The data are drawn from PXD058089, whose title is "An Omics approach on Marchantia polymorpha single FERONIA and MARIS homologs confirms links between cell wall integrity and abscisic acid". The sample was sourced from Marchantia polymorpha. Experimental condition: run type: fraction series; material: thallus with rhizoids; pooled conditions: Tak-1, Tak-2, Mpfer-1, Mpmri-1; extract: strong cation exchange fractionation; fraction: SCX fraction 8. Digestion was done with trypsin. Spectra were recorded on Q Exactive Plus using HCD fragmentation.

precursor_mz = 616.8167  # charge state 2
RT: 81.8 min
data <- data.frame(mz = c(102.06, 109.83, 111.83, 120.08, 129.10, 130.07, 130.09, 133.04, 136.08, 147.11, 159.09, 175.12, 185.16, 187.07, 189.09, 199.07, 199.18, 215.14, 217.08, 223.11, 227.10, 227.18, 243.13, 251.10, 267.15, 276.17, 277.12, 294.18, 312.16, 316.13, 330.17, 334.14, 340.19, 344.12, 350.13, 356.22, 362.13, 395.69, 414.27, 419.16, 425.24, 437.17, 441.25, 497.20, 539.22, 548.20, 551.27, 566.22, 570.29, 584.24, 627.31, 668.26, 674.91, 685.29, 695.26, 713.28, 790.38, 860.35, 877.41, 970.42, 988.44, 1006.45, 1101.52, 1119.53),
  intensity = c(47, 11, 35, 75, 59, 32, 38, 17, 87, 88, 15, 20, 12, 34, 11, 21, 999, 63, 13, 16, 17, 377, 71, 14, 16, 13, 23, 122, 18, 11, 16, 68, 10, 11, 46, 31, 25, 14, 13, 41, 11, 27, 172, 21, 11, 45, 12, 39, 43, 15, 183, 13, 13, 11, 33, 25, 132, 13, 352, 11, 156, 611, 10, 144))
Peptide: LLESYGEFFK
How sure: firm, 99%
Lower-ranked matches: none
Mods: none; Monoisotopic mass: 1231.6125 Da; Matched intensity: 89%; Cleavages seen: 9 of 9; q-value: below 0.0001; Observed mass: 1231.619 Da; Residues the ladder does not order: none
Peak annotations: y1 at 147.11 | y2 at 294.18 | y3 at 441.25 | y4 at 570.29 | y5 at 627.31 | y6 at 790.38 | y6++ at 395.69 | y7 at 877.41 | y8 at 1006.45 | y9 at 1119.53 | b2 at 227.18 | b3 at 356.22 | y1-H2O at 129.10 | y1-NH3 at 130.09 | y2-H2O at 276.17 | y8-H2O at 988.44 | y9-H2O at 1101.52 | y9-H2O++ at 551.27 | b4-H2O at 425.24 | a2 at 199.18 | int GE at 187.07 | int ES-CO at 189.09 | int ES-H2O at 199.07 | int LE-CO at 215.14 | int ES at 217.08 | int SY-CO at 223.11 | int LE at 243.13 | int SY at 251.10 | int EF at 277.12 | int LES-H2O at 312.16 | int GEF-H2O at 316.13 | int LES at 330.17 | int GEF at 334.14 | int YGE at 350.13 | int ESYG at 437.17 | imm(E) at 102.06 | imm(F) at 120.08 | imm(Y) at 136.08